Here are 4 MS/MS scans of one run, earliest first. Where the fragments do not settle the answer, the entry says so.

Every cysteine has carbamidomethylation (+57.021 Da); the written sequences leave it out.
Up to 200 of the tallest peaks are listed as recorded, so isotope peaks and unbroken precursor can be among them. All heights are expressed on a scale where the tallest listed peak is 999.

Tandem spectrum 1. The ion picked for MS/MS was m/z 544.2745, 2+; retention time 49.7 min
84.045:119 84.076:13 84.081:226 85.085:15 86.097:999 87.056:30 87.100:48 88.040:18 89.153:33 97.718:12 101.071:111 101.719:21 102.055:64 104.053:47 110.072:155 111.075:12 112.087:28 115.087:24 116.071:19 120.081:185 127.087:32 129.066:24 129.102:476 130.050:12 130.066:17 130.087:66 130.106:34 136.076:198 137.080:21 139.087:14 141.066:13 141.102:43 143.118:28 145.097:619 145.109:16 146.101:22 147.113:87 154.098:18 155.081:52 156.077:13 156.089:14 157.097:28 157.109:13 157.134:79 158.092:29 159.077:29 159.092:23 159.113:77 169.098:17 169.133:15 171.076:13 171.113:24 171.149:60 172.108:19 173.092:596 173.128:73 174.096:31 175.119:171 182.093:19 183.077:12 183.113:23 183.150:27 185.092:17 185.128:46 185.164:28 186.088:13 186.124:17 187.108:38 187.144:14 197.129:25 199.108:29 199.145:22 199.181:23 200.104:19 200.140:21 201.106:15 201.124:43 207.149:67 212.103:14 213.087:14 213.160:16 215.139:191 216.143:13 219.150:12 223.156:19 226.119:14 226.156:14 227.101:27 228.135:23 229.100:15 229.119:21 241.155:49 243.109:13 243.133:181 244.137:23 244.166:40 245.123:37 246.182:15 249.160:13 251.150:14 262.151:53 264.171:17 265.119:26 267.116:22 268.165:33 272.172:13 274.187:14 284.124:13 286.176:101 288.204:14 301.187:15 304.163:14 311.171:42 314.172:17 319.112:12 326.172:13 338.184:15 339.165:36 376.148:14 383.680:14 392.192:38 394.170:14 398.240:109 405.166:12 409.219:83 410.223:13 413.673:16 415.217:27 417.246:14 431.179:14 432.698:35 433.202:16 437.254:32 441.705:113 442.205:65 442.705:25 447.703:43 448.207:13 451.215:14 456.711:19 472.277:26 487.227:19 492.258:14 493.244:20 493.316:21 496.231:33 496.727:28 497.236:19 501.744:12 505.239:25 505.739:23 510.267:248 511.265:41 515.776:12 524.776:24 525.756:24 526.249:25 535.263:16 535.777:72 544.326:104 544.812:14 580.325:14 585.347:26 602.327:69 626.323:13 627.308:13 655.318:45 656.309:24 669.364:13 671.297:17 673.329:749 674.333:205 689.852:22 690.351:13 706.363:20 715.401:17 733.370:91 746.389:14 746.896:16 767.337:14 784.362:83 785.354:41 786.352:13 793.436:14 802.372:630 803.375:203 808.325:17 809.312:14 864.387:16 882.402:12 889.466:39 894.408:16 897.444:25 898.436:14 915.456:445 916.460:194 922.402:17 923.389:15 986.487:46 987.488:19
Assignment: TALEYTFSR
P(correct): 99%
Precursor error: -0.1 ppm
Observed mass: 1086.534 Da
Peaks accounted for: 84.045 imm E-H2O | 86.097 imm L/I | 87.100 imm L/I 13C | 102.055 imm E | 112.087 imm R-NH3 | 120.081 imm F | 136.076 imm Y | 137.080 imm Y 13C | 145.097 a2 | 146.101 a2 13C | 155.081 b2-H2O | 157.109 y1-H2O | 157.134 internal AL-CO | 158.092 y1-NH3 | 173.092 b2 | 174.096 b2 13C | 175.119 y1 | 185.128 internal AL | 215.139 internal LE-CO | 216.143 internal LE-CO 13C | 243.133 internal LE | 244.137 internal LE 13C | 245.123 y2-NH3 | 262.151 y2 | 265.119 internal YT | 268.165 b3-H2O | 286.176 b3 | 314.172 internal ALE | 392.192 y3-NH3 | 409.219 y3 | 410.223 y3 13C | 415.217 b4 | 492.258 y4-H2O | 493.244 y4-NH3 | 510.267 y4 | 655.318 y5-H2O | 656.309 y5-NH3 | 673.329 y5 | 674.333 y5 13C | 784.362 y6-H2O | 802.372 y6 | 803.375 y6 13C | 897.444 y7-H2O | 898.436 y7-NH3 | 915.456 y7 | 916.460 y7 13C | 986.487 y8 | 987.488 y8 13C

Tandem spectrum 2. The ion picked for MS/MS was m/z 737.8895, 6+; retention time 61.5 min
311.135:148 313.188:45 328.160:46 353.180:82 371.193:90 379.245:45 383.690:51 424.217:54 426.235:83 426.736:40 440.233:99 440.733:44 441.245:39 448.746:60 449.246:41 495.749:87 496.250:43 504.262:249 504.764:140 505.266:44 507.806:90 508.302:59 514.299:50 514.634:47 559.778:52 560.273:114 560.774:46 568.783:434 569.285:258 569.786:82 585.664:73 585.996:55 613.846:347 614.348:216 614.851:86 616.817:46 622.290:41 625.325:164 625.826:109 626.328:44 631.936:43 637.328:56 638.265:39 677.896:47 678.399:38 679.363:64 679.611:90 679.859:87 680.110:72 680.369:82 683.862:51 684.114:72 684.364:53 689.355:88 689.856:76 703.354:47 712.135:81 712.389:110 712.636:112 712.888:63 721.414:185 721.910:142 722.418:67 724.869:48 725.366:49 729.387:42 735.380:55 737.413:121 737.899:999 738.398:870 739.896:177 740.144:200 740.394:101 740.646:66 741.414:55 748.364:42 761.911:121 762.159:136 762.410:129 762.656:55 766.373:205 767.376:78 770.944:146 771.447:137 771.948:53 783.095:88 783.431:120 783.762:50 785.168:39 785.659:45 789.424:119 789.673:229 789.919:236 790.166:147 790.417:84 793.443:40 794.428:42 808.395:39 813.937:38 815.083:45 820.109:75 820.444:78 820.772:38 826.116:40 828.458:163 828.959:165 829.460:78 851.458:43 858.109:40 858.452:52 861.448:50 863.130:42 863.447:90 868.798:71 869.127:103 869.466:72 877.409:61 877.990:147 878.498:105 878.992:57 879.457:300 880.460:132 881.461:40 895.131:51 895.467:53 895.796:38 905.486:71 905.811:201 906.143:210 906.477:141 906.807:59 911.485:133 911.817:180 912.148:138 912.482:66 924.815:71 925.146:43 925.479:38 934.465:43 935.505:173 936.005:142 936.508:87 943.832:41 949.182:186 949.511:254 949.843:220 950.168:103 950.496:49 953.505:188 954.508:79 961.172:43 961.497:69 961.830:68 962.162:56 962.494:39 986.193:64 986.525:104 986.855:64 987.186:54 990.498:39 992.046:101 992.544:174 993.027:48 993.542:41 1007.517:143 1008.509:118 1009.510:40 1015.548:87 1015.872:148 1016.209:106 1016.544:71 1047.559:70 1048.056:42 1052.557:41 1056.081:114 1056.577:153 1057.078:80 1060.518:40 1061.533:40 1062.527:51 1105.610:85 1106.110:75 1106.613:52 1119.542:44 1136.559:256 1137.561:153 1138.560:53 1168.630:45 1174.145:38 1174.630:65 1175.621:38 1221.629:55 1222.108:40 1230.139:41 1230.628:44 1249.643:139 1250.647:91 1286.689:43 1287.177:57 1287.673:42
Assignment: KLHEEEIQELQAQIQEQHVQIDVDVSKPDLTAALRDVR picked at isotope +1
P(correct): 70%
Next best: KLHEEEIQELQAQIQ(+0.98)EQHVQIDVDVSKPDLTAALRDVR - 10%; KLHEEEIQELQAQIQEQ(+0.98)HVQIDVDVSKPDLTAALRDVR - 10%; KLHEEEIQELQAQ(+0.98)IQEQHVQIDVDVSKPDLTAALRDVR - 10%
The 1 Da shift has two readings: isotope or deamidation.
Observed mass: 4421.293 Da (M+1 peak)
Peaks accounted for for the leading candidate: 313.188 internal LQA | 328.160 internal QAQ | 353.180 internal EIQ-H2O | 371.193 internal EIQ | 379.245 b3 | 383.690 b6²⁺ | 440.233 b7²⁺ | 440.733 b7²⁺ 13C | 441.245 internal LQAQ | 495.749 b8-NH3²⁺ | 496.250 b8-NH3²⁺ 13C | 504.262 b8²⁺ | 504.764 b8²⁺ 13C | 505.266 b8²⁺ 13C2 | 507.806 y9²⁺ | 514.299 y14³⁺ | 514.634 y14³⁺ 13C | 559.778 b9-H2O²⁺ | 560.273 b9-NH3²⁺ | 560.774 b9-NH3²⁺ 13C | 568.783 b9²⁺ | 569.285 b9²⁺ 13C | 569.786 b9²⁺ 13C2 | 585.664 y16³⁺ | 585.996 y16³⁺ 13C | 613.846 y11²⁺ | 614.348 y11²⁺ 13C | 614.851 y11²⁺ 13C2 | 616.817 b10-NH3²⁺ | 625.325 b10²⁺ | 625.826 b10²⁺ 13C | 626.328 b10²⁺ 13C2 | 637.328 b5 | 677.896 y12²⁺ | 678.399 y12²⁺ 13C | 689.355 b11²⁺ | 689.856 b11²⁺ 13C | 721.414 y13²⁺ | 721.910 y13²⁺ 13C | 722.418 y13²⁺ 13C2 | 724.869 b12²⁺ | 725.366 b12²⁺ 13C | 748.364 b6-H2O | 766.373 b6 | 767.376 b6 13C | 770.944 y14²⁺ | 771.447 y14²⁺ 13C | 771.948 y14²⁺ 13C2 | 783.095 y21³⁺ | 783.431 y21³⁺ 13C | 783.762 y21³⁺ 13C2 | 828.458 y15²⁺ | 828.959 y15²⁺ 13C | 829.460 y15²⁺ 13C2 | 851.458 a7 | 861.448 b7-H2O | 868.798 y23³⁺ | 869.127 y23³⁺ 13C | 869.466 y23³⁺ 13C2 | 877.990 y16²⁺ | 878.498 y16²⁺ 13C | 879.457 b7 | 880.460 b7 13C | 881.461 b7 13C2 | 911.485 y24³⁺ | 911.817 y24³⁺ 13C | 912.148 y24³⁺ 13C2 | 912.482 y24³⁺ 13C3 | 935.505 y17²⁺ | 936.005 y17²⁺ 13C | 936.508 y17²⁺ 13C2 | 949.182 y25³⁺ | 949.511 y25³⁺ 13C | 949.843 y25³⁺ 13C2 | 990.498 b8-NH3 | 992.046 y18²⁺ | 992.544 y18²⁺ 13C | 1007.517 b8 | 1015.548 y27³⁺ | 1047.559 y19-NH3²⁺ | 1048.056 y19-NH3²⁺ 13C | 1056.081 y19²⁺ | 1056.577 y19²⁺ 13C | 1057.078 y19²⁺ 13C2 | 1105.610 y20²⁺ | 1106.110 y20²⁺ 13C | 1106.613 y20²⁺ 13C2 | 1119.542 b9-NH3 | 1136.559 b9 | 1137.561 b9 13C | 1138.560 b9 13C2 | 1174.145 y21²⁺ | 1249.643 b10 | 1250.647 b10 13C

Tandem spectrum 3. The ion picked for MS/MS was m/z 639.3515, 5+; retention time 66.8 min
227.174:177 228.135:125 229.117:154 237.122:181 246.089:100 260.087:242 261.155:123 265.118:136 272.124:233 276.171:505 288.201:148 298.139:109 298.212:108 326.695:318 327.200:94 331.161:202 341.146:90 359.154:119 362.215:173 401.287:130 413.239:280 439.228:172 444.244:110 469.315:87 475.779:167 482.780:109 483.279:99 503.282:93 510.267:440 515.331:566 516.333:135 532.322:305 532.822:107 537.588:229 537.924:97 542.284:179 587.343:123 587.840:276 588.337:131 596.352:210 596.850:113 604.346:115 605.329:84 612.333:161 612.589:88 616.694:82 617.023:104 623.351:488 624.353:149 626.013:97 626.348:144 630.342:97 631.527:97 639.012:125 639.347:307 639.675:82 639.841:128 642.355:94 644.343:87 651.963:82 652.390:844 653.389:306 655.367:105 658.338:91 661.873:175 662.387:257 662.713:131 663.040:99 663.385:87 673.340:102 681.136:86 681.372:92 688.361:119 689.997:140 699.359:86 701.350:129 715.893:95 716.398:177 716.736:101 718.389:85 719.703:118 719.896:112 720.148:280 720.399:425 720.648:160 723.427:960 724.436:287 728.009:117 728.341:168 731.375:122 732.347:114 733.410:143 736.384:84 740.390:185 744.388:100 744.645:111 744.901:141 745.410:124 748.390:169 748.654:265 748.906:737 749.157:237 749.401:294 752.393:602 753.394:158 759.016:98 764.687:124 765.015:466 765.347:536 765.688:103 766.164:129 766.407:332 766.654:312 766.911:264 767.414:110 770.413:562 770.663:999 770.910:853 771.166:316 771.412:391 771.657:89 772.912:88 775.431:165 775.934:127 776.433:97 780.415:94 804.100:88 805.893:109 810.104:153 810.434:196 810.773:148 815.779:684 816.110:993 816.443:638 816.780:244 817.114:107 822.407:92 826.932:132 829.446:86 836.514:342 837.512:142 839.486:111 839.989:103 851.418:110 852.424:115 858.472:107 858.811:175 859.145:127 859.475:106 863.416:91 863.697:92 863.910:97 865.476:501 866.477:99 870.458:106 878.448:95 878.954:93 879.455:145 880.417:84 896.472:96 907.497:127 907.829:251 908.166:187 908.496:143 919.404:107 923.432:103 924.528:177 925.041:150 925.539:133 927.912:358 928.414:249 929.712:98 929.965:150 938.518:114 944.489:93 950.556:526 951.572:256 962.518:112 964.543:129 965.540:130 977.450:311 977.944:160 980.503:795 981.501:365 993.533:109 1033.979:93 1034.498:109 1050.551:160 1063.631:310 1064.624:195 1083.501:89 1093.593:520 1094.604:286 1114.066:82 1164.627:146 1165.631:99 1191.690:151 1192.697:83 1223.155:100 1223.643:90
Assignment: LSDGVFKPDTFHGLKNLMQLNLAHNILR picked at isotope +1
P(correct): 99%
Observed mass: 3191.721 Da (M+1 peak)
Peaks accounted for: 260.087 internal SDG | 272.124 internal DGV | 288.201 y2 | 298.139 b3-H2O | 326.695 y5²⁺ | 327.200 y5²⁺ 13C | 359.154 internal SDGV | 362.215 y6²⁺ | 401.287 y3 | 469.315 internal LKNL | 475.779 y8²⁺ | 515.331 y4 | 516.333 y4 13C | 532.322 y9²⁺ | 532.822 y9²⁺ 13C | 587.840 y10-NH3²⁺ | 588.337 y10-NH3²⁺ 13C | 596.352 y10²⁺ | 596.850 y10²⁺ 13C | 616.694 y16³⁺ | 617.023 y16³⁺ 13C | 652.390 y5 | 653.389 y5 13C | 661.873 y11²⁺ | 662.387 y17³⁺ | 701.350 b13²⁺ | 723.427 y6 | 724.436 y6 13C | 775.431 y13²⁺ | 775.934 y13²⁺ 13C | 776.433 y13²⁺ 13C2 | 815.779 y21³⁺ | 816.110 y21³⁺ 13C | 816.443 y21³⁺ 13C2 | 816.780 y21³⁺ 13C3 | 836.514 y7 | 837.512 y7 13C | 839.486 y14²⁺ | 839.989 y14²⁺ 13C | 858.472 y22³⁺ | 858.811 y22³⁺ 13C | 859.145 y22³⁺ 13C2 | 859.475 y22³⁺ 13C3 | 870.458 b16-NH3²⁺ | 907.497 y23³⁺ | 907.829 y23³⁺ 13C | 908.166 y23³⁺ 13C2 | 908.496 y23³⁺ 13C3 | 924.528 y16²⁺ | 950.556 y8 | 1063.631 y9 | 1191.690 y10 | 1192.697 y10 13C | 1223.155 y21²⁺

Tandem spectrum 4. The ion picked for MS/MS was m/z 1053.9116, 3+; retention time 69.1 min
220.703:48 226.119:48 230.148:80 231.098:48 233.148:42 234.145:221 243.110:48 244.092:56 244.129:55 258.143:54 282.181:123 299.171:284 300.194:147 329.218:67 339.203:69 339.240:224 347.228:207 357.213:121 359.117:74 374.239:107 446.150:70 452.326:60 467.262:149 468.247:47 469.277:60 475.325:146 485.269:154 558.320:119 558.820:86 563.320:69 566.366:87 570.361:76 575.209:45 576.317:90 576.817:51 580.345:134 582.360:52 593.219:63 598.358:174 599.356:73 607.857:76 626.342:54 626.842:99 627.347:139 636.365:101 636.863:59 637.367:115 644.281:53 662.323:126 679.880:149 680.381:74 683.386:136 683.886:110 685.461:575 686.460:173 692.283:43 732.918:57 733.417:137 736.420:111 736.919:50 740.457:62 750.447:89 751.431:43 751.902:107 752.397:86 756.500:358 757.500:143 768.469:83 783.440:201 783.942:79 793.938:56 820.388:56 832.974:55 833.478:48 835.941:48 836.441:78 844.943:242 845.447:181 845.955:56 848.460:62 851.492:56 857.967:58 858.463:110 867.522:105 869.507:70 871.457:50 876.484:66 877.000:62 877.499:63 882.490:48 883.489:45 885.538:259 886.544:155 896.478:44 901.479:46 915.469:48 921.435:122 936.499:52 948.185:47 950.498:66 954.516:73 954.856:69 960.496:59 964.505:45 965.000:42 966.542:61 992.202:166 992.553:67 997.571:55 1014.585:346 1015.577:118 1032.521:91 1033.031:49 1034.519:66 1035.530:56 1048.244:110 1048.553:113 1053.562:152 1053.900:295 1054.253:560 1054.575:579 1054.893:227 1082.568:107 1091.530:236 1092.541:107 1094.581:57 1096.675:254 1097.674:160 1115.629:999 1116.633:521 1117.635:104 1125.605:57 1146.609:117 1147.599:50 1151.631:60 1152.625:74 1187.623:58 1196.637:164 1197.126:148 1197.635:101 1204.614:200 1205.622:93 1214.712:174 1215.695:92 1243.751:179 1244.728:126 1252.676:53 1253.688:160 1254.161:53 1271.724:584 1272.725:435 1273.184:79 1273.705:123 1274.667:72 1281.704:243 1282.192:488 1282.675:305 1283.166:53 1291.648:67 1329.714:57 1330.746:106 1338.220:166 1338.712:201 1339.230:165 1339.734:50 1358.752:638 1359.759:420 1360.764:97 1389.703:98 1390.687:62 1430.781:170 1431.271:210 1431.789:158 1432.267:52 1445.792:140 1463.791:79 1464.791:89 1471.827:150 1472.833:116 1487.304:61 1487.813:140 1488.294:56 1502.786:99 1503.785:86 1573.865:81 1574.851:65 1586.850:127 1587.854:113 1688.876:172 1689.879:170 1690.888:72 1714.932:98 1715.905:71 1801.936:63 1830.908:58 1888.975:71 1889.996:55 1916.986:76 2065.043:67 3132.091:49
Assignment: SVLGQLGITKVFSN(+0.98)GADLSGVTEEAPLKLSK
P(correct): 90%
Precursor error: +1.7 ppm
Observed mass: 3158.713 Da
Peaks accounted for: 226.119 internal SGV-H2O | 230.148 internal TK | 231.098 internal TE | 234.145 y2 | 244.092 internal N(+0.98)GA | 244.129 internal SGV | 258.143 internal LSG | 282.181 b3-H2O | 299.171 internal LGQ | 300.194 b3 | 329.218 y3-H2O | 339.203 b4-H2O | 339.240 internal PLK | 347.228 y3 | 357.213 b4 | 359.117 internal N(+0.98)GAD | 452.326 internal PLKL | 467.262 b5-H2O | 468.247 b5-NH3 | 475.325 y4 | 485.269 b5 | 558.320 y10²⁺ | 558.820 y10²⁺ 13C | 570.361 a6 | 580.345 b6-H2O | 598.358 b6 | 599.356 b6 13C | 607.857 y11²⁺ | 627.347 y12-H2O²⁺ | 636.365 y12²⁺ | 636.863 y12²⁺ 13C | 637.367 b7-H2O | 679.880 y13²⁺ | 680.381 y13²⁺ 13C | 685.461 y6 | 686.460 y6 13C | 736.420 y14²⁺ | 736.919 y14²⁺ 13C | 750.447 b8-H2O | 751.431 b8-NH3 | 751.902 b15²⁺ | 756.500 y7 | 757.500 y7 13C | 768.469 b8 | 793.938 y15²⁺ | 835.941 b17-H2O²⁺ | 836.441 b17-NH3²⁺ | 844.943 b17²⁺ | 845.447 b17²⁺ 13C | 845.955 b17²⁺ 13C2 | 851.492 b9-H2O | 857.967 y17²⁺ | 858.463 y17²⁺ 13C | 867.522 y8-H2O | 869.507 b9 | 885.538 y8 | 886.544 y8 13C | 901.479 b18²⁺ | 915.469 y18²⁺ | 936.499 b19-NH3²⁺ | 950.498 y19-NH3²⁺ | 964.505 b20-H2O²⁺ | 965.000 b20-H2O²⁺ 13C | 997.571 y9-NH3 | 1014.585 y9 | 1032.521 y20²⁺ | 1033.031 y20²⁺ 13C | 1048.244 precursor-NH3³⁺ | 1096.675 b11 | 1097.674 b11 13C | 1115.629 y10 | 1116.633 y10 13C | 1117.635 y10 13C2 | 1187.623 y23-H2O²⁺ | 1196.637 y23²⁺ | 1214.712 y11 | 1243.751 b12 | 1253.688 y12-H2O | 1271.724 y12 | 1272.725 y12 13C | 1273.184 y25-NH3²⁺ | 1281.704 y25²⁺ | 1329.714 y26-NH3²⁺ | 1330.746 b13 | 1338.220 y26²⁺ | 1338.712 y26²⁺ 13C | 1358.752 y13 | 1359.759 y13 13C | 1360.764 y13 13C2 | 1430.781 y28²⁺ | 1431.271 y28²⁺ 13C | 1445.792 b14 | 1463.791 b29²⁺ | 1471.827 y14 | 1472.833 y14 13C | 1487.304 y29²⁺ | 1487.813 y29²⁺ 13C | 1573.865 b16 | 1586.850 y15 | 1587.854 y15 13C | 1688.876 b17 | 1689.879 b17 13C | 1690.888 b17 13C2 | 1714.932 y17 | 1801.936 b18 | 1888.975 b19 | 1916.986 y19

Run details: Material from Homo sapiens was analysed. Sample details: material: healthy skin; clinical group: healthy volunteer. The proteins underwent trypsin digestion. Fragmentation was carried out by HCD, with Q Exactive as the instrument.